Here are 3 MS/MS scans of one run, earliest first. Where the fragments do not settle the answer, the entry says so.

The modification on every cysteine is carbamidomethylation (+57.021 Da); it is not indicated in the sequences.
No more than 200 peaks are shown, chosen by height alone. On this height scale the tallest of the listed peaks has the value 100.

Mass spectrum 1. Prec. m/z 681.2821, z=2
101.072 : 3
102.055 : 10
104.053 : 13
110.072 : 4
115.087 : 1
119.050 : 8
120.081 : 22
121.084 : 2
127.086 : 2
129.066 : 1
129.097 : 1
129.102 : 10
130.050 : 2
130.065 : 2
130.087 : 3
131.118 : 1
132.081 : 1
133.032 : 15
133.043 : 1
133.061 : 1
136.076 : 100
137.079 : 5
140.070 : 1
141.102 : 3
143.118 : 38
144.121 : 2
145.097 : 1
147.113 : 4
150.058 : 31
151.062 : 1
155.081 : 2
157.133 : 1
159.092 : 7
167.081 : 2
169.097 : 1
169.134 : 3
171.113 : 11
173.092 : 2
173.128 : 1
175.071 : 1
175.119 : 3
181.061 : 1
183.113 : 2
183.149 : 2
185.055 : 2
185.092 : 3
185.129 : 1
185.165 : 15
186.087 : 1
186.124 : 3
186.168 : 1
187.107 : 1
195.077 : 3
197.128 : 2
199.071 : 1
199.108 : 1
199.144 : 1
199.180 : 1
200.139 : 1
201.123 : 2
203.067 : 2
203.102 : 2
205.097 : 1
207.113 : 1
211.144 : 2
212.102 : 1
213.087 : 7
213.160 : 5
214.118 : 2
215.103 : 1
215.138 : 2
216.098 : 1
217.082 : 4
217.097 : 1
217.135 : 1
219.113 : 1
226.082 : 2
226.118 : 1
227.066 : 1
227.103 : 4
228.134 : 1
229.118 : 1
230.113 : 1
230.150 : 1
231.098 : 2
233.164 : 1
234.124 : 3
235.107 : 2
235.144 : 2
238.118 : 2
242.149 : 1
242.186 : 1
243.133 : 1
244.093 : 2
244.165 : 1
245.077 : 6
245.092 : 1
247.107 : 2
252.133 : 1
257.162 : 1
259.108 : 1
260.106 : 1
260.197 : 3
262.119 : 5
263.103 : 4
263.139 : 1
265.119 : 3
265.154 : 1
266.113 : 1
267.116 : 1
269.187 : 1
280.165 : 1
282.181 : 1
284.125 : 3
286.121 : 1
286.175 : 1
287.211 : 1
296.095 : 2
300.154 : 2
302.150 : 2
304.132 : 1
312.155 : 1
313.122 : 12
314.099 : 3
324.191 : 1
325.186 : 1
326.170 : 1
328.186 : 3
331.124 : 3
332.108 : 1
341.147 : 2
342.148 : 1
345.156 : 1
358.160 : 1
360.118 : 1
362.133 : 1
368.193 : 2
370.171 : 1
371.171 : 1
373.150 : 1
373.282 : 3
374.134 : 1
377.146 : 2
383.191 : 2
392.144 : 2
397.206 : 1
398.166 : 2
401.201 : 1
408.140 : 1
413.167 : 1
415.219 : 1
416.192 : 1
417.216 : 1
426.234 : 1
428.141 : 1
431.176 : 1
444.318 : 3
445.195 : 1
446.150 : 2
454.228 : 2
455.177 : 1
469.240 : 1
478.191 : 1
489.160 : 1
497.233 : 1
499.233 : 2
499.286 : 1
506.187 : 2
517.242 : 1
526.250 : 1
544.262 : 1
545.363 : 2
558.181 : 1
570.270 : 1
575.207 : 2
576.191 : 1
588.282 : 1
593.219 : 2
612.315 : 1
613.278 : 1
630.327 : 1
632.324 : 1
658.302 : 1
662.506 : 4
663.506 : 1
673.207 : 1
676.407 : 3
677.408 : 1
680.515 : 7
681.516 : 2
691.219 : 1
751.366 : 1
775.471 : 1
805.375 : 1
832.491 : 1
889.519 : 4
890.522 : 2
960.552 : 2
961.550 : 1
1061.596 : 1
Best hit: unknown

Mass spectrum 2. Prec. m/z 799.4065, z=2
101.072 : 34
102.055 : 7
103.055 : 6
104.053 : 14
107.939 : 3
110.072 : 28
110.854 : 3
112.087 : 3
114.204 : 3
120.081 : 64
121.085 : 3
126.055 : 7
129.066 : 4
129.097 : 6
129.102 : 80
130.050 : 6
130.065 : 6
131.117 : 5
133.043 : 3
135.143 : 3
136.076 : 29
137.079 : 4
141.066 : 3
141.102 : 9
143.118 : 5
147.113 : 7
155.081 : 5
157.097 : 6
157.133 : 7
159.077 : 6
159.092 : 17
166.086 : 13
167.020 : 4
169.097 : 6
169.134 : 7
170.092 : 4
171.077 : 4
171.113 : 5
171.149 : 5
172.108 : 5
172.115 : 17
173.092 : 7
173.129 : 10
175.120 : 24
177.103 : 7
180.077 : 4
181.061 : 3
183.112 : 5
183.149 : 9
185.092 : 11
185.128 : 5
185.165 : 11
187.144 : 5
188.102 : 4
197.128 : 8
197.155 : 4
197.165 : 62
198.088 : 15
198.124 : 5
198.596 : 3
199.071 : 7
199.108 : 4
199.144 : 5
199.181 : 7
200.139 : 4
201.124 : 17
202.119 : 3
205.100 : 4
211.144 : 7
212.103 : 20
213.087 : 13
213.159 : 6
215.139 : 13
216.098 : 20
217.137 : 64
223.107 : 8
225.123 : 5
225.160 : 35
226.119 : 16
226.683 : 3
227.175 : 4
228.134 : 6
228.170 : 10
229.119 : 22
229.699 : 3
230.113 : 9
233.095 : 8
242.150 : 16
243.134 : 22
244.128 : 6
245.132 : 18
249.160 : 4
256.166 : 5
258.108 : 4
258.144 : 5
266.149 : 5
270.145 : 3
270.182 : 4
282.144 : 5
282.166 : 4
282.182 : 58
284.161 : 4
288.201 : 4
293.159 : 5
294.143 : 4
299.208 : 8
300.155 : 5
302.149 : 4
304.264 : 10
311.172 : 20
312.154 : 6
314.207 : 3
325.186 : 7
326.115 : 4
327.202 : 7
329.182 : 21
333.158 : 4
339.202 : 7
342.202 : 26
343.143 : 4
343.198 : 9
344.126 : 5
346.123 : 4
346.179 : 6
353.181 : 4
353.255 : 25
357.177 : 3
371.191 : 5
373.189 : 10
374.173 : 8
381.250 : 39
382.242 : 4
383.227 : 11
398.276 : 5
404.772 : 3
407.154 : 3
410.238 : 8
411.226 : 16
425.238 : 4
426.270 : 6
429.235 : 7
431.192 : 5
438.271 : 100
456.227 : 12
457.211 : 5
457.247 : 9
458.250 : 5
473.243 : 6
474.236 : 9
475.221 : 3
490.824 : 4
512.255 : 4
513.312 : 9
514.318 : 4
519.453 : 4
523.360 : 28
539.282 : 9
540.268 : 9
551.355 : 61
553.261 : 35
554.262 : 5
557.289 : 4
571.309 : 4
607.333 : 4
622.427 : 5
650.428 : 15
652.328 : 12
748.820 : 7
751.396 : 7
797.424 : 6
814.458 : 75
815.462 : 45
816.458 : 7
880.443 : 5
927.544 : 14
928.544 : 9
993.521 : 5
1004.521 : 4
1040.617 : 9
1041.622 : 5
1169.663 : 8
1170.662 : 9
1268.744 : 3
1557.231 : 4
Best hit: MLQTMLEVVKDSGF
Chance of being right: 0.80
Assignments: 101.072 -> immonium Q, 102.055 -> immonium E, 104.053 -> immonium M, 120.081 -> immonium F, 121.085 -> immonium F+i, 166.086 -> y1, 217.137 -> a2, 223.107 -> y2, 245.132 -> b2, 373.189 -> b3, 407.154 -> y4-18, 456.227 -> b4-18, 457.211 -> b4-17, 474.236 -> b4, 553.261 -> y5, 554.262 -> y5+i, 652.328 -> y6, 751.396 -> y7, 880.443 -> y8, 993.521 -> y9

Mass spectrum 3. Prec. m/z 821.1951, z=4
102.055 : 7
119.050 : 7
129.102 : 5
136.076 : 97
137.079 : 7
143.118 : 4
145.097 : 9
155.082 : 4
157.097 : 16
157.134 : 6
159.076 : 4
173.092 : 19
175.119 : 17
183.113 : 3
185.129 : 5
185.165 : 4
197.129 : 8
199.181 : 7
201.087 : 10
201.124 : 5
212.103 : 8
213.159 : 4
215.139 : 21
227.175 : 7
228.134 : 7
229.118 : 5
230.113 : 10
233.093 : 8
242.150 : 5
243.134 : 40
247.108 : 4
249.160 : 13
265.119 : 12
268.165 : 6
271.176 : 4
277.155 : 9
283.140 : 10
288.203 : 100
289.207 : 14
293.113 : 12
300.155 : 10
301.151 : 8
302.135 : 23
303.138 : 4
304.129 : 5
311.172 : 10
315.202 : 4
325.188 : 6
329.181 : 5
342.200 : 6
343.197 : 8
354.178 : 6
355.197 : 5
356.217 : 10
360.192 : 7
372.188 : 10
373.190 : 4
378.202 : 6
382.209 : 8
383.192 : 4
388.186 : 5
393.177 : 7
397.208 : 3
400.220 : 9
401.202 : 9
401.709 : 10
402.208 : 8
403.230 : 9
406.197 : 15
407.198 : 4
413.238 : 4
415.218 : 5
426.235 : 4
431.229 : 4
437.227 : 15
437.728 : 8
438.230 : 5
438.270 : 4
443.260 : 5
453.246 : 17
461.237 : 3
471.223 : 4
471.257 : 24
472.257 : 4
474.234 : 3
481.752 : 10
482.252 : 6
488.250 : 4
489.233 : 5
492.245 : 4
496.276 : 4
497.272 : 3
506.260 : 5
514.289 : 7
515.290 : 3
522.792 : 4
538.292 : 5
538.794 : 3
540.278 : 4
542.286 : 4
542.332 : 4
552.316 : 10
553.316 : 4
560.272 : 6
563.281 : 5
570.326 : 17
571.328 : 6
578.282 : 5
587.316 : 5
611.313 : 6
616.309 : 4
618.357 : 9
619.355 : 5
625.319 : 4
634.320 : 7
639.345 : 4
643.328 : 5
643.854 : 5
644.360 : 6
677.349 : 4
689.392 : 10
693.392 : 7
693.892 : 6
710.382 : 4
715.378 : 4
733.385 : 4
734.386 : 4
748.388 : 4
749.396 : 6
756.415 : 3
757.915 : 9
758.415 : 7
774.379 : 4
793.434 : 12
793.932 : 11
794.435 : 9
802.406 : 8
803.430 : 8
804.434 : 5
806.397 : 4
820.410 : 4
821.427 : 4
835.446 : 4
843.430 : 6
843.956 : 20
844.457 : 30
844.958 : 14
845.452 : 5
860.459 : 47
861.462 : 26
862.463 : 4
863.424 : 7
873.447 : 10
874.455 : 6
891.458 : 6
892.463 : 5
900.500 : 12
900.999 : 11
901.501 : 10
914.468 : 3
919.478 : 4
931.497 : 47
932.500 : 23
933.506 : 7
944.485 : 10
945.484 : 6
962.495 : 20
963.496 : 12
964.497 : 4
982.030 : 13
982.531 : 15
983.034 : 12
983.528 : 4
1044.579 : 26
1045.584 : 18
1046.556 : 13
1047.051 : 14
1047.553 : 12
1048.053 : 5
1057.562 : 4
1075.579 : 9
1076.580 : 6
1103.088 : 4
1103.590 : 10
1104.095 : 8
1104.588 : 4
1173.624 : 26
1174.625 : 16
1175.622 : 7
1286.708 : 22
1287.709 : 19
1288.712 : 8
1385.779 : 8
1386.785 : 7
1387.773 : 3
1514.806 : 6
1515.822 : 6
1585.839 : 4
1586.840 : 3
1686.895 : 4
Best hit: VGATAAVYSAAILEYLTAEVLELAGNASKDLR with an M+2 precursor
Chance of being right: 0.99
Assignments: 102.055 -> immonium E, 129.102 -> a2, 136.076 -> immonium Y, 137.079 -> immonium Y+i, 145.097 -> int AT-28, 155.082 -> int AT-18, 157.097 -> b2, 157.134 -> int AI-28, 159.076 -> int SA, 173.092 -> int AT, 175.119 -> y1, 185.129 -> int AI, 185.165 -> int VL-28, 197.129 -> int LT-18, 199.181 -> int IL-28, 201.087 -> int AE, 201.124 -> int EV-28, 212.103 -> int GAT-18, 213.159 -> int VL, 215.139 -> int LT, 227.175 -> int IL, 228.134 -> b3, 229.118 -> int EV, 230.113 -> int GAT, 242.150 -> int AAV, 243.134 -> int LE, 249.160 -> int YL-28, 265.119 -> int EY-28, 271.176 -> y2-17, 277.155 -> int YL, 288.203 -> y2, 289.207 -> y2+i, 293.113 -> int EY, 300.155 -> int AEV, 301.151 -> int GATA, 302.135 -> int TAE, 303.138 -> int TAE+i, 311.172 -> y9^3, 329.181 -> b4, 342.200 -> int EVL, 343.197 -> int TAAV, 356.217 -> int ILE, 360.192 -> int YLT-18, 378.202 -> int YLT, 382.209 -> b5-18, 388.186 -> int LEY-18, 393.177 -> int YSAA, 400.220 -> b5, 401.202 -> int TAEV, 403.230 -> y3, 406.197 -> int LEY, 407.198 -> int LEY+i, 413.238 -> int AEVL, 415.218 -> int LTAE, 443.260 -> a6, 453.246 -> b6-18, 471.257 -> b6, 472.257 -> b6+i, 522.792 -> y10^2, 542.332 -> a7, 552.316 -> b7-18, 553.316 -> b7-18+i, 570.326 -> b7, 571.328 -> b7+i, 587.316 -> y11^2, 618.357 -> y5, 619.355 -> y5+i, 643.854 -> y12^2, 644.360 -> y12^2+i, 689.392 -> y6, 693.392 -> y13^2, 693.892 -> y13^2+i, 715.378 -> b8-18, 733.385 -> b8, 734.386 -> b8+i, 749.396 -> y14-17^2, 757.915 -> y14^2, 758.415 -> y14^2+i, 793.434 -> y15^2, 793.932 -> y15^2+i, 794.435 -> y15^2+2i, 802.406 -> b9-18, 803.430 -> y7, 804.434 -> y7+i, 835.446 -> y16-17^2, 843.430 -> y8-17, 843.956 -> y16^2, 844.457 -> y16^2+i, 844.958 -> y16^2+2i, 845.452 -> y16^2+3i, 860.459 -> y8, 861.462 -> y8+i, 862.463 -> y8+2i, 873.447 -> b10-18, 874.455 -> b10-18+i, 891.458 -> b10, 892.463 -> b10+i, 900.500 -> y17^2, 900.999 -> y17^2+i, 901.501 -> y17^2+2i, 914.468 -> y9-17, 931.497 -> y9, 932.500 -> y9+i, 933.506 -> y9+2i, 944.485 -> b11-18, 945.484 -> b11-18+i, 962.495 -> b11, 963.496 -> b11+i, 964.497 -> b11+2i, 982.030 -> y18^2, 982.531 -> y18^2+i, 983.034 -> y18^2+2i, 983.528 -> y18^2+3i, 1044.579 -> y10, 1045.584 -> y10+i, 1046.556 -> y19^2, 1047.051 -> y19^2+i, 1047.553 -> y19^2+2i, 1048.053 -> y19^2+3i, 1057.562 -> b12-18, 1075.579 -> b12, 1076.580 -> b12+i, 1103.088 -> y20^2, 1103.590 -> y20^2+i, 1104.095 -> y20^2+2i, 1104.588 -> y20^2+3i, 1173.624 -> y11, 1174.625 -> y11+i, 1175.622 -> y11+2i, 1286.708 -> y12, 1287.709 -> y12+i, 1288.712 -> y12+2i, 1385.779 -> y13, 1386.785 -> y13+i, 1514.806 -> y14, 1515.822 -> y14+i, 1686.895 -> y16

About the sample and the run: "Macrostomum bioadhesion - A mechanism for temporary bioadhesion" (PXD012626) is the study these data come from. The sample comes from Macrostomum lignano. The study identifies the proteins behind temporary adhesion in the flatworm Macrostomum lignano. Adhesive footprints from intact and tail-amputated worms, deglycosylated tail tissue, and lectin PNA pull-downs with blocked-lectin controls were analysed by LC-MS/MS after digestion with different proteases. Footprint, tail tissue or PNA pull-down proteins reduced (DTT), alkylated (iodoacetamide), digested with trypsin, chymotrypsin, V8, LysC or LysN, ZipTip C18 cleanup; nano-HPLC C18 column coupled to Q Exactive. Experimental condition: strain: DV1. Proteins were subjected to digestion with trypsin. Tandem mass spectra were obtained on Q Exactive by means of HCD fragmentation.